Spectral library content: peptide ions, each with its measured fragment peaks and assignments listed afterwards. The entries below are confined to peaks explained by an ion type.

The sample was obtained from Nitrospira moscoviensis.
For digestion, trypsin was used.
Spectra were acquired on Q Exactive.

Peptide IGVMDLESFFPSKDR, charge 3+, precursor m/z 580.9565
120.081 96 Imm-F
143.118 38 a2+
158.091 9 y1-NH3+
171.112 41 b2+
175.118 94 y1+
270.181 18 b3+
346.141 14 internal-VMD
360.158 16 internal-MDL
403.167 12 internal-GVMD
602.324 100 y5+
749.392 46 y6+
827.401 12 b8-H2O+
896.460 22 y7+
983.488 44 y8+
1112.537 31 y9+
Estimated confidence: high

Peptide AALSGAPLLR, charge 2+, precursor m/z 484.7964
70.066 33 Imm-P
86.097 100 Imm-L/I
115.086 9 a2+
143.081 7 b2+
175.118 16 y1+
201.122 4 internal-LS
498.339 9 y4+
626.392 10 y6+
713.426 19 y7+
Estimated confidence: high